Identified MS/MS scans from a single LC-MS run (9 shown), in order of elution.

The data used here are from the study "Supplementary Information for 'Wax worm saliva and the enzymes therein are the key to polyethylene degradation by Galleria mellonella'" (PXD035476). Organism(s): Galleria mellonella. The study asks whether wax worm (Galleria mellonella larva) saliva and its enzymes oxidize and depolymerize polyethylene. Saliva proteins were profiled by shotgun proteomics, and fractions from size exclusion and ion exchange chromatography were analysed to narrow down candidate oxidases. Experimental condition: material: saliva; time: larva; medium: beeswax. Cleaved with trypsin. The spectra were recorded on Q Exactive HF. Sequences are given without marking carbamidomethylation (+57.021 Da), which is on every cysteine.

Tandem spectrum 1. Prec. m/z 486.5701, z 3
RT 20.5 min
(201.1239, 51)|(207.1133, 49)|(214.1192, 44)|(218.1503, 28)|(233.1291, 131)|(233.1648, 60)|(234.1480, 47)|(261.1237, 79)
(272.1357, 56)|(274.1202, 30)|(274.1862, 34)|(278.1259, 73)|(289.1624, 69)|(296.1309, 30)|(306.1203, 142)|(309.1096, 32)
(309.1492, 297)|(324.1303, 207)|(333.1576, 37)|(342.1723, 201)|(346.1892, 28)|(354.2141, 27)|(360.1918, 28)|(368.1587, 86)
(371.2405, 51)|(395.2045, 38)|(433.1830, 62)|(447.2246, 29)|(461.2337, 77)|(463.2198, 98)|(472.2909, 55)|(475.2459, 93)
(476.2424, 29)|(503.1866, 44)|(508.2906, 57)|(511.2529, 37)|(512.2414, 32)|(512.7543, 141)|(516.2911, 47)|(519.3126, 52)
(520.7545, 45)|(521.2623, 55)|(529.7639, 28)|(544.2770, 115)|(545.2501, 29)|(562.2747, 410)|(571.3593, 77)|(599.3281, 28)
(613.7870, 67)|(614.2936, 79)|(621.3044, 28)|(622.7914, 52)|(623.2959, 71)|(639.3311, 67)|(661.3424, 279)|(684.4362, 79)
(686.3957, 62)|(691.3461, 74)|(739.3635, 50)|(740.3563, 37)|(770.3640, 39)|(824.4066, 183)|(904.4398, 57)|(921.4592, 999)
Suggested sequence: NVEGHPYVSWNR - near certain, 99%
Chemical formula: C65H92N20O19
Calculated mass: 1456.6848 Da
Precursor mass error: +2.5 ppm
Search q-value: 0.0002
Organism: Galleria mellonella
Residues the ladder does not order: N1-V2, E3-G4, N11-R12
Fragment annotation:
  289.1624 y2
  475.2459 y3
  562.2747 y4
  661.3424 y5
  824.4066 y6
  921.4592 y7
  461.2337 y7++
  529.7639 y8++
  622.7914 y10++
  214.1192 b2
  272.1357 y2-NH3
  545.2501 y4-NH3
  904.4398 y7-NH3
  520.7545 y8-H2O++
  613.7870 y10-H2O++
  233.1291 internal-PY-CO
  261.1237 internal-PY
  274.1202 internal-SW
  306.1203 internal-EGH-H2O
  324.1303 internal-EGH
  360.1918 internal-PYV
  447.2246 internal-PYVS
  614.2936 y10-H2O++ isotope
  623.2959 y10++ isotope

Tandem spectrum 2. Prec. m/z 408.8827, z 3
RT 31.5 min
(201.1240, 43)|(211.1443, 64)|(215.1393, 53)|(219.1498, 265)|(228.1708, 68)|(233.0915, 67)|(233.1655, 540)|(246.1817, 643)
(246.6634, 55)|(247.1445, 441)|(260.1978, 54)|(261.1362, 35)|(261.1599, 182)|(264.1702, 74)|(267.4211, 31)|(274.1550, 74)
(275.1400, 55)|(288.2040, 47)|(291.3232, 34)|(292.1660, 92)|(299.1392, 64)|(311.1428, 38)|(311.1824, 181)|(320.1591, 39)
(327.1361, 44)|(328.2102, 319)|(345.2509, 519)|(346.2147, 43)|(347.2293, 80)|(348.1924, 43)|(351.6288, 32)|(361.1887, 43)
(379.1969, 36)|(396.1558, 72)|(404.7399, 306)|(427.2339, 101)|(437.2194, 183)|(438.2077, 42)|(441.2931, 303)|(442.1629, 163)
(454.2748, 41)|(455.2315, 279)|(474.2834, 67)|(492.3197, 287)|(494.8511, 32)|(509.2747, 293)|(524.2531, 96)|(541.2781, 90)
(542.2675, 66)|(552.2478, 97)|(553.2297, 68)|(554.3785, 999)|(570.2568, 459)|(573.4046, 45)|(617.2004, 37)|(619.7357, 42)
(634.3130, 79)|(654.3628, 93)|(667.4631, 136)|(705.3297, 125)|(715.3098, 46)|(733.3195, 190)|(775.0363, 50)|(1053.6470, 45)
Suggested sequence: KYYDYFVVK - near certain, 99%
Chemical formula: C62H85N11O15
Calculated mass: 1223.6227 Da
Precursor mass error: +2.9 ppm
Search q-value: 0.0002
Organism: Galleria mellonella
Residues the ladder does not order: K1-Y2, V8-K9
Fragment annotation:
  246.1817 y2
  345.2509 y3
  492.3197 y4
  246.6634 y4++
  292.1660 b2
  455.2315 b3
  570.2568 b4
  733.3195 b5
  228.1708 y2-H2O
  274.1550 b2-H2O
  275.1400 b2-NH3
  437.2194 b3-H2O
  438.2077 b3-NH3
  552.2478 b4-H2O
  553.2297 b4-NH3
  715.3098 b5-H2O
  264.1702 a2
  427.2339 a3
  705.3297 a5
  346.2147 internal-FVV
  442.1629 internal-YYD
  509.2747 internal-YFVV

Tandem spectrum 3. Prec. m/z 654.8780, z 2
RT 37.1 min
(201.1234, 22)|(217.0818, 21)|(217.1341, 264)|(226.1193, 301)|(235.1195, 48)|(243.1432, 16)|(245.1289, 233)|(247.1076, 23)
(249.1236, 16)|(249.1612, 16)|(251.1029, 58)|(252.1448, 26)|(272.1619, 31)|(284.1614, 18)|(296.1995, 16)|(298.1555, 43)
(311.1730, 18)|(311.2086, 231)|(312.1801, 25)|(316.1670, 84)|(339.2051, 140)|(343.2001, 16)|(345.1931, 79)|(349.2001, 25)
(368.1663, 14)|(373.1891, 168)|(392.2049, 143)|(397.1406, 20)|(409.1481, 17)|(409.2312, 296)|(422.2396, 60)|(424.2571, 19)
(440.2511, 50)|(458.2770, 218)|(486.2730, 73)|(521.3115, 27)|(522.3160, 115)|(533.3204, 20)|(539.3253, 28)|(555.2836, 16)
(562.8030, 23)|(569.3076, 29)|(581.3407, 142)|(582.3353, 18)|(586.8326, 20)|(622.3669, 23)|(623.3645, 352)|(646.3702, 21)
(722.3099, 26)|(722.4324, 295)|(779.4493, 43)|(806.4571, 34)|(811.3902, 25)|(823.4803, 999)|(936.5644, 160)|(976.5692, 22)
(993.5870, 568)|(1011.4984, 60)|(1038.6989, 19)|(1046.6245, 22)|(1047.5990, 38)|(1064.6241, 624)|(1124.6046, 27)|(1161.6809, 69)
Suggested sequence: FPAGITVTLPHR - near certain, 99%
Chemical formula: C61H97N17O15
Calculated mass: 1307.7350 Da
Precursor mass error: +4.9 ppm
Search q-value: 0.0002
Residues the ladder does not order: H11-R12
Fragment annotation:
  312.1801 y2
  409.2312 y3
  522.3160 y4
  623.3645 y5
  722.4324 y6
  823.4803 y7
  936.5644 y8
  993.5870 y9
  1064.6241 y10
  1161.6809 y11
  581.3407 y11++
  245.1289 b2
  316.1670 b3
  373.1891 b4
  486.2730 b5
  392.2049 y3-NH3
  806.4571 y7-NH3
  976.5692 y9-NH3
  1047.5990 y10-NH3
  298.1555 b3-H2O
  569.3076 b6-H2O
  217.1341 a2
  345.1931 a4
  458.2770 a5
  201.1234 internal-TV
  226.1193 internal-PAG
  235.1195 internal-PH
  272.1619 internal-GIT
  339.2051 internal-PAGI
  343.2001 internal-AGIT
  440.2511 internal-PAGIT

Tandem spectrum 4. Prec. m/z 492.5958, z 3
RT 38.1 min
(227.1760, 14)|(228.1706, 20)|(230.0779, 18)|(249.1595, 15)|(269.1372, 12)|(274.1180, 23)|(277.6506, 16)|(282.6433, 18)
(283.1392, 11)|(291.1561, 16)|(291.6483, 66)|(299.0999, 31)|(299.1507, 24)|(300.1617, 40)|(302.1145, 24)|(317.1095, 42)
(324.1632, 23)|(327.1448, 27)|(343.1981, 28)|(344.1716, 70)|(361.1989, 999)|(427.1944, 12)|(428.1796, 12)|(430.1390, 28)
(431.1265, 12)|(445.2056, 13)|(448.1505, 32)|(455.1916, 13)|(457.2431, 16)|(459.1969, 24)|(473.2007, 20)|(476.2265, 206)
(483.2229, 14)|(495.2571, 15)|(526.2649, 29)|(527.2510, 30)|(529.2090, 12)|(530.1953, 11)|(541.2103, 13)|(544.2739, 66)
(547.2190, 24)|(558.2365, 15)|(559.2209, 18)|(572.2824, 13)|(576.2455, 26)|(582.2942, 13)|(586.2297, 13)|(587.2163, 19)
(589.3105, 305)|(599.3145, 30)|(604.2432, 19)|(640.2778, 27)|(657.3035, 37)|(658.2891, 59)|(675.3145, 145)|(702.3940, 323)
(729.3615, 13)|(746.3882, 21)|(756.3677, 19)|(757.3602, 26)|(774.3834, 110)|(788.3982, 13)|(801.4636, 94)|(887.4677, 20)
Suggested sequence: VKDNSMVIIDWR - near certain, 99%
Chemical formula: C65H106N18O19S
Calculated mass: 1474.7602 Da
Precursor mass error: +3.6 ppm
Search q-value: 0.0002
Organism: Galleria mellonella
Residues the ladder does not order: V1-K2, W11-R12
Fragment annotation:
  361.1989 y2
  476.2265 y3
  589.3105 y4
  702.3940 y5
  801.4636 y6
  228.1706 b2
  343.1981 b3
  457.2431 b4
  544.2739 b5
  675.3145 b6
  774.3834 b7
  887.4677 b8
  344.1716 y2-NH3
  459.1969 y3-NH3
  572.2824 y4-NH3
  526.2649 b5-H2O
  527.2510 b5-NH3
  657.3035 b6-H2O
  658.2891 b6-NH3
  756.3677 b7-H2O
  757.3602 b7-NH3
  746.3882 a7
  227.1760 internal-II
  230.0779 internal-DN
  274.1180 internal-DW-CO
  299.0999 internal-DNS-H2O
  302.1145 internal-DW
  317.1095 internal-DNS
  445.2056 internal-KDNS
  448.1505 internal-DNSM

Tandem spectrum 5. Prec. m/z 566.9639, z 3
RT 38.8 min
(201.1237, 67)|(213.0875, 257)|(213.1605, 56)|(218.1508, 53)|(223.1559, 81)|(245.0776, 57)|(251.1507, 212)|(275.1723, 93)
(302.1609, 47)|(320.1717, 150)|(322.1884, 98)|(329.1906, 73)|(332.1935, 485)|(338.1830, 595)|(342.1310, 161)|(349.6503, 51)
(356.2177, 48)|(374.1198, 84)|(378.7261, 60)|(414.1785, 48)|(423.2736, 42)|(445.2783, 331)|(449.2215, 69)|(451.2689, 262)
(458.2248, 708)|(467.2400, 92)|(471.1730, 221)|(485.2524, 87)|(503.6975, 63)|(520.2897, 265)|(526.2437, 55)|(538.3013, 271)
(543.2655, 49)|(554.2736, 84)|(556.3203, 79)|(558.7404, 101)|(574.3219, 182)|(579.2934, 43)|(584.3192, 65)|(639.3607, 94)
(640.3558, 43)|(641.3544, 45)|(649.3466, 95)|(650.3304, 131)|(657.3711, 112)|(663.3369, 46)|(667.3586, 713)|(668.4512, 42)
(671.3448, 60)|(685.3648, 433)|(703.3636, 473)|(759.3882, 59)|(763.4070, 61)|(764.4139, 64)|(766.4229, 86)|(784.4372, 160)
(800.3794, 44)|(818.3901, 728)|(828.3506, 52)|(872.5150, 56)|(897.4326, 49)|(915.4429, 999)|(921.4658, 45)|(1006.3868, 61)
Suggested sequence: TVHLSFVPDEEIGGAK - near certain, 99%
Chemical formula: C76H119N19O25
Calculated mass: 1697.8625 Da
Precursor mass error: +4.4 ppm
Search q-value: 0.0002
Organism: Galleria mellonella
Residues the ladder does not order: T1-V2, A15-K16
Fragment annotation:
  218.1508 y2
  275.1723 y3
  332.1935 y4
  445.2783 y5
  574.3219 y6
  703.3636 y7
  818.3901 y8
  915.4429 y9
  458.2248 y9++
  201.1237 b2
  338.1830 b3
  451.2689 b4
  538.3013 b5
  685.3648 b6
  784.4372 b7
  800.3794 y8-H2O
  897.4326 y9-H2O
  449.2215 y9-H2O++
  320.1717 b3-H2O
  520.2897 b5-H2O
  667.3586 b6-H2O
  766.4229 b7-H2O
  554.2736 b10-H2O++
  423.2736 a4
  657.3711 a6
  213.0875 internal-PD
  223.1559 internal-HL-CO
  245.0776 internal-DE
  251.1507 internal-HL
  342.1310 internal-PDE
  374.1198 internal-DEE
  471.1730 internal-PDEE
  485.2524 internal-HLSF

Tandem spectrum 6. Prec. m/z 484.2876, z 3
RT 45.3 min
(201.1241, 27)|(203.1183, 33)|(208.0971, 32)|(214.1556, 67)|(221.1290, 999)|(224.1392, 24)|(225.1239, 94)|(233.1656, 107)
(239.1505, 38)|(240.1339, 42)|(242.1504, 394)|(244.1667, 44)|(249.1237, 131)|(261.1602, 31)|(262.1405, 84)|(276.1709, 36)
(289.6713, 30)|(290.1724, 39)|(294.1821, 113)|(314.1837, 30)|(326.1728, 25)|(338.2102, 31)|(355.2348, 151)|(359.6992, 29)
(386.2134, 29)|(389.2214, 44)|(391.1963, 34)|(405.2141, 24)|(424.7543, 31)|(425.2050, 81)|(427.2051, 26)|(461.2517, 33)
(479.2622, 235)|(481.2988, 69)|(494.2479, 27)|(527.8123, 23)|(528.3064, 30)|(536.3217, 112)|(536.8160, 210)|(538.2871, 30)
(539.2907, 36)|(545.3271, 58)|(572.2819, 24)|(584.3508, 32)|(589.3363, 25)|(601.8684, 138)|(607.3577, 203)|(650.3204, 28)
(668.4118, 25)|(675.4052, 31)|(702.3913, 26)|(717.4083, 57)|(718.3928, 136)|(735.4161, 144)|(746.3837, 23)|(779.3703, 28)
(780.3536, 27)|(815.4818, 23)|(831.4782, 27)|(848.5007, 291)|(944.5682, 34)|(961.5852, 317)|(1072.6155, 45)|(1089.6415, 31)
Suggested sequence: TFLQLLQKGQFK - near certain, 99%
Chemical formula: C69H111N17O17
Calculated mass: 1449.8344 Da
Precursor mass error: +4.5 ppm
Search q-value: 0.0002
Organism: Galleria mellonella
Residues the ladder does not order: G9-Q10, F11-K12
Fragment annotation:
  294.1821 y2
  479.2622 y4
  240.1339 y4++
  607.3577 y5
  735.4161 y6
  848.5007 y7
  424.7543 y7++
  961.5852 y8
  481.2988 y8++
  1089.6415 y9
  545.3271 y9++
  601.8684 y10++
  675.4052 y11++
  249.1237 b2
  276.1709 y2-H2O
  405.2141 y3-NH3
  461.2517 y4-H2O
  718.3928 y6-NH3
  359.6992 y6-NH3++
  831.4782 y7-NH3
  1072.6155 y9-NH3
  536.8160 y9-NH3++
  221.1290 a2
  214.1556 internal-LQ-CO
  233.1656 internal-FL-CO
  242.1504 internal-LQ
  261.1602 internal-FL
  314.1837 internal-QKG
  355.2348 internal-LQL
  389.2214 internal-FLQ

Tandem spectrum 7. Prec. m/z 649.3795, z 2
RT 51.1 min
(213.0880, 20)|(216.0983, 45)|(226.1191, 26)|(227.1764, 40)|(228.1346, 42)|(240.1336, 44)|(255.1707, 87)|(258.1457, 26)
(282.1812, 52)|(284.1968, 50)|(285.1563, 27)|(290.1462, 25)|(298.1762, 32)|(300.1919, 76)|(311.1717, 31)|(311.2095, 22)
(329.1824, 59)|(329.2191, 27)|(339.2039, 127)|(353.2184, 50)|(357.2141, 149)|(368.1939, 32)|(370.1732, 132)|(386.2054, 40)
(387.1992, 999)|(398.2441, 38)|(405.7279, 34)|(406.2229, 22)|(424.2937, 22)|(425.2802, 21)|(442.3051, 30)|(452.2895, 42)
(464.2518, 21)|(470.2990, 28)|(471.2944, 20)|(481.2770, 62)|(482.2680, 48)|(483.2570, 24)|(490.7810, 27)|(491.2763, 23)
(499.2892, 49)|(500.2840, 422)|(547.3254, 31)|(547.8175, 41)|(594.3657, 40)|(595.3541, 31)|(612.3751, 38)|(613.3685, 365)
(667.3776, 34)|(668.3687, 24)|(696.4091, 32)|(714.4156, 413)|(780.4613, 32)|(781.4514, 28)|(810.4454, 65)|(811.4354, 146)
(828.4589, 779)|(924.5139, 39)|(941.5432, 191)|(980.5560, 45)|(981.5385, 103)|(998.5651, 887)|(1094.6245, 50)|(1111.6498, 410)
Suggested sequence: SVLGLNTLIPDR - near certain, 99%
Chemical formula: C57H100N16O18
Calculated mass: 1296.7402 Da
Precursor mass error: +3.3 ppm
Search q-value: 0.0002
Organism: Galleria mellonella
Residues the ladder does not order: S1-V2, D11-R12
Fragment annotation:
  290.1462 y2
  387.1992 y3
  500.2840 y4
  613.3685 y5
  714.4156 y6
  828.4589 y7
  941.5432 y8
  998.5651 y9
  1111.6498 y10
  300.1919 b3
  357.2141 b4
  470.2990 b5
  370.1732 y3-NH3
  482.2680 y4-H2O
  483.2570 y4-NH3
  595.3541 y5-H2O
  696.4091 y6-H2O
  810.4454 y7-H2O
  811.4354 y7-NH3
  405.7279 y7-H2O++
  406.2229 y7-NH3++
  924.5139 y8-NH3
  980.5560 y9-H2O
  981.5385 y9-NH3
  490.7810 y9-H2O++
  491.2763 y9-NH3++
  1094.6245 y10-NH3
  547.3254 y10-H2O++
  547.8175 y10-NH3++
  282.1812 b3-H2O
  339.2039 b4-H2O
  452.2895 b5-H2O
  667.3776 b7-H2O
  668.3687 b7-NH3
  780.4613 b8-H2O
  781.4514 b8-NH3
  329.2191 a4
  442.3051 a5
  213.0880 internal-PD
  216.0983 internal-NT
  227.1764 internal-LI
  228.1346 internal-LN
  284.1968 internal-LGL
  285.1563 internal-GLN
  311.1717 internal-LNT-H2O
  329.1824 internal-LNT
  386.2054 internal-GLNT
  425.2802 internal-TLIP

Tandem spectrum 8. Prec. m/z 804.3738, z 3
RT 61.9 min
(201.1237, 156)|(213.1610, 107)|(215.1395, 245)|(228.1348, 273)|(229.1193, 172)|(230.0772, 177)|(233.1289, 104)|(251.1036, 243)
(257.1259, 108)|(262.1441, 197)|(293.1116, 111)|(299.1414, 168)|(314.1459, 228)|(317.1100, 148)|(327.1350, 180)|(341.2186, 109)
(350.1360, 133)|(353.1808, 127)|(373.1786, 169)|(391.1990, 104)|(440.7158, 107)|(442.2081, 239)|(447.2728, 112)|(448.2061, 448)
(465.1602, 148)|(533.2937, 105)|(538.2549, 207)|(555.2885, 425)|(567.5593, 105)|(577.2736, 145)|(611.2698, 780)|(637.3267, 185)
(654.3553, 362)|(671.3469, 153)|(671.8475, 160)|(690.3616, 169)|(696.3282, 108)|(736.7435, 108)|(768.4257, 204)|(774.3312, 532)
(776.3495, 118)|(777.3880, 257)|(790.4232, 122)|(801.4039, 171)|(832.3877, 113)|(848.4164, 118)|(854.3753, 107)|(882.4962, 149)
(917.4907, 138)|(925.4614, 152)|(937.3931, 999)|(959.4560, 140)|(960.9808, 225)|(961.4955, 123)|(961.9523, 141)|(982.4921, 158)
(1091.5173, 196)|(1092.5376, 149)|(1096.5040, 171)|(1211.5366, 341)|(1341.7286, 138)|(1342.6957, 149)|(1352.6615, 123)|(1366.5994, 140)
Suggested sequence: NAQQLVLDYSDNIYYYGEDK - near certain, 99%
Chemical formula: C108H155N25O38
Calculated mass: 2410.0965 Da
Precursor mass error: +1.3 ppm
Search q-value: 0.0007
Residues the ladder does not order: N1-Q3, L7-Y9, S10-I13, G17-E18, D19-K20
Fragment annotation:
  262.1441 y2
  448.2061 y4
  611.2698 y5
  774.3312 y6
  937.3931 y7
  1366.5994 y11
  314.1459 b3
  442.2081 b4
  555.2885 b5
  654.3553 b6
  373.1786 y3-H2O
  538.2549 b5-NH3
  637.3267 b6-NH3
  317.1100 internal-SDN
  341.2186 internal-QLV
  350.1360 internal-YGE
  391.1990 internal-NIY
  465.1602 internal-YGED

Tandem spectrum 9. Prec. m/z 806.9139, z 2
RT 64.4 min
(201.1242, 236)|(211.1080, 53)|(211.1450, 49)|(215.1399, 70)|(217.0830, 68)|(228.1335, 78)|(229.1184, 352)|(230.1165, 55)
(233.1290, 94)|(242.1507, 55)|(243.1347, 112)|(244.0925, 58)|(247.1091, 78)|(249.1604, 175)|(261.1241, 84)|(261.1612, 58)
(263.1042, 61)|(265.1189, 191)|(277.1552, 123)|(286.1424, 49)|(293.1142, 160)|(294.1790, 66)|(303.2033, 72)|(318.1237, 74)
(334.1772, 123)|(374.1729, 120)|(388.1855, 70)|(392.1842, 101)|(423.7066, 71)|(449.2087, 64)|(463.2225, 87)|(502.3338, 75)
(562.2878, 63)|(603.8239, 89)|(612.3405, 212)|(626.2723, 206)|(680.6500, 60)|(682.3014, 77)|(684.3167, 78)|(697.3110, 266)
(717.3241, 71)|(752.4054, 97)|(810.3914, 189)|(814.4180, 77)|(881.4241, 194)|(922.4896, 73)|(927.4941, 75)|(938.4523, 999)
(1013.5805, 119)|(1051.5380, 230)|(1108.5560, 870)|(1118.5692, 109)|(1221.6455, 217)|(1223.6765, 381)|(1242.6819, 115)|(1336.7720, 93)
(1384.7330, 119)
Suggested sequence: EVYLGIGALAGAYCR - near certain, 99%
Chemical formula: C72H113N19O21S
Calculated mass: 1611.8079 Da
Precursor mass error: +3.3 ppm
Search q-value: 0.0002
Organism: Galleria mellonella
Residues the ladder does not order: E1-V2, G11-R15
Fragment annotation:
  626.2723 y5
  697.3110 y6
  810.3914 y7
  881.4241 y8
  938.4523 y9
  1051.5380 y10
  1108.5560 y11
  1221.6455 y12
  229.1184 b2
  392.1842 b3
  562.2878 b5
  318.1237 y2-NH3
  211.1080 b2-H2O
  374.1729 b3-H2O
  201.1242 a2
  228.1335 internal-GIG
  242.1507 internal-IGA
  249.1604 internal-YL-CO
  277.1552 internal-YL
  334.1772 internal-YLG